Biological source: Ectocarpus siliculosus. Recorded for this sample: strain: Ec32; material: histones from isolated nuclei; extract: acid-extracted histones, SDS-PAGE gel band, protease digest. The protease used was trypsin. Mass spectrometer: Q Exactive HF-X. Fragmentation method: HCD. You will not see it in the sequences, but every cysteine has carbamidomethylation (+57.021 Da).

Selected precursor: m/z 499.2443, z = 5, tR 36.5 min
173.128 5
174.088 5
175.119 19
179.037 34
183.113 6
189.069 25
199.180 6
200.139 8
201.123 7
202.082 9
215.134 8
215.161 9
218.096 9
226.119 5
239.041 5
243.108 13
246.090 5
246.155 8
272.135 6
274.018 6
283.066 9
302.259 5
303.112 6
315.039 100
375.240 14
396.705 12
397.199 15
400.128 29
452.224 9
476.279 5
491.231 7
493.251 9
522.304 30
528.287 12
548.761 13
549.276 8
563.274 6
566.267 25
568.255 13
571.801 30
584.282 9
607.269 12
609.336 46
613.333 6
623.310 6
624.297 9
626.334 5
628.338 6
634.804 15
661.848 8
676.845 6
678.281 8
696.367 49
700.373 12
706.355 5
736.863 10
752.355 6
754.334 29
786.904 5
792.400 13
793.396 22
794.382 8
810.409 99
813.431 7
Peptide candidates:
1. RDYQDDKVDIIHRYNADEAR - 90%
PTMs: none
Elemental formula: C105H162N34O37
Precursor error: +0.4 ppm
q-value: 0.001
Taxon: Ectocarpus siliculosus
Neutral mass: 2491.185 Da
Ion assignments:
173.128 5 n/a
174.088 5 n/a
175.119 19 y1
179.037 34 n/a
183.113 6 n/a
189.069 25 n/a
199.180 6 n/a
200.139 8 n/a
201.123 7 n/a
202.082 9 n/a
215.134 8 n/a
215.161 9 n/a
218.096 9 n/a
226.119 5 n/a
239.041 5 n/a
243.108 13 n/a
246.090 5 n/a
246.155 8 y2
272.135 6 b2
274.018 6 n/a
283.066 9 n/a
302.259 5 n/a
303.112 6 n/a
315.039 100 n/a
375.240 14 n/a
396.705 12 n/a
397.199 15 n/a
400.128 29 n/a
452.224 9 n/a
476.279 5 n/a
491.231 7 n/a
493.251 9 n/a
522.304 30 n/a
528.287 12 n/a
548.761 13 n/a
549.276 8 n/a
563.274 6 n/a
566.267 25 y9^2
568.255 13 b9^2
571.801 30 n/a
584.282 9 n/a
607.269 12 n/a
609.336 46 n/a
613.333 6 n/a
623.310 6 n/a
624.297 9 n/a
626.334 5 n/a
628.338 6 n/a
634.804 15 n/a
661.848 8 n/a
676.845 6 n/a
678.281 8 b5
696.367 49 n/a
700.373 12 n/a
706.355 5 n/a
736.863 10 y12^2
752.355 6 n/a
754.334 29 n/a
786.904 5 n/a
792.400 13 n/a
793.396 22 n/a
794.382 8 n/a
810.409 99 n/a
813.431 7 n/a
Likely interfering peptide: GMNSSFTVR, charge 2, m/z 499.74; its peaks: b2 = 189.069; b3 = 303.112; y4 = 522.304; y5 = 609.336; y6 = 696.367; y7 = 810.409